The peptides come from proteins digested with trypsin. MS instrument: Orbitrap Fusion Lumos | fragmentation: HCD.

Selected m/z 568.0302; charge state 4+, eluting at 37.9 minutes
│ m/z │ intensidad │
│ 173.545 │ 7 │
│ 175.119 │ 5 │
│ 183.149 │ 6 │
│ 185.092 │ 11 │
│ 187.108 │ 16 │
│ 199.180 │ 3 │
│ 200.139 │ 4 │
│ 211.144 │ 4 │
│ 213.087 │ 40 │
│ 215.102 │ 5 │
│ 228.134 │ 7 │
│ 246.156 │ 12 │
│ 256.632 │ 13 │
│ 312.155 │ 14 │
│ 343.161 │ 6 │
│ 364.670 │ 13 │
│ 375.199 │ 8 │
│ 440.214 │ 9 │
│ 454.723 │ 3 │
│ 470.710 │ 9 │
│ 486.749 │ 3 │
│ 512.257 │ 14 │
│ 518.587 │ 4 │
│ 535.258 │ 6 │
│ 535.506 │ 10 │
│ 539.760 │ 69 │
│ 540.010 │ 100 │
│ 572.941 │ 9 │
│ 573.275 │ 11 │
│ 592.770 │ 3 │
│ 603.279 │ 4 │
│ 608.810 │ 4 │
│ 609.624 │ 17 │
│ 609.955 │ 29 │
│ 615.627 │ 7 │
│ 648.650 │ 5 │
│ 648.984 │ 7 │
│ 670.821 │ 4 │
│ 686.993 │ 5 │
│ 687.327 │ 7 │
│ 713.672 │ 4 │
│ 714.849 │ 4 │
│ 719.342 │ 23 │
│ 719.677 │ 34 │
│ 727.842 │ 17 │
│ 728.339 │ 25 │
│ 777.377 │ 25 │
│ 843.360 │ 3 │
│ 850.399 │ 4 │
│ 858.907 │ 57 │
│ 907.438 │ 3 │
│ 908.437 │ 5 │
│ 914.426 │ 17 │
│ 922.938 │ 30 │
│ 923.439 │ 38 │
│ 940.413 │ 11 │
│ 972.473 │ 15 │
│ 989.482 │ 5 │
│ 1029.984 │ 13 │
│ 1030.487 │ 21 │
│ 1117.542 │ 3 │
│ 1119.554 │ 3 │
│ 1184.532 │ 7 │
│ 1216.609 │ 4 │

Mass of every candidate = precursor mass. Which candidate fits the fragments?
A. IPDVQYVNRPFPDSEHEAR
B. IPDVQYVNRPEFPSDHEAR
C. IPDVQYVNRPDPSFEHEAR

A fits best. How many b and y ions does each candidate match? 26 for A, 21 for B and 21 for C.

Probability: 99%
Identified fragments: 175.12 is y1 | 183.15 is a2 | 185.09 is internal PD-CO | 187.11 is internal DV-CO | 200.14 is internal VQ-CO | 211.14 is b2 | 213.09 is internal PD | 215.10 is internal DV | 228.13 is internal VQ | 246.16 is y2 | 256.63 is y4(2+) | 312.16 is internal PDV | 343.16 is internal DVQ | 364.67 is y6(2+) | 375.20 is y3 | 440.21 is internal PDVQ | 470.71 is y8(2+) | 512.26 is y4 | 518.59 is y13(3+) | 539.76 is y18(4+) | 540.01 is y18(4+) M+1 | 572.94 is y14(3+) | 573.28 is y14(3+) M+1 | 592.77 is y10(2+) | 603.28 is internal PDVQY | 615.63 is y15(3+) | 648.65 is y16(3+) | 648.98 is y16(3+) M+1 | 670.82 is y11(2+) | 686.99 is y17(3+) | 687.33 is y17(3+) M+1 | 719.34 is y18(3+) | 719.68 is y18(3+) M+1 | 727.84 is y12(2+) | 728.34 is y6 | 777.38 is y13(2+) | 843.36 is y7 | 850.40 is y14-NH3(2+) | 858.91 is y14(2+) | 914.43 is y15-NH3(2+) | 922.94 is y15(2+) | 923.44 is y15(2+) M+1 | 940.41 is y8 | 972.47 is y16(2+) | 1029.98 is y17(2+) | 1030.49 is y17(2+) M+1 | 1184.53 is y10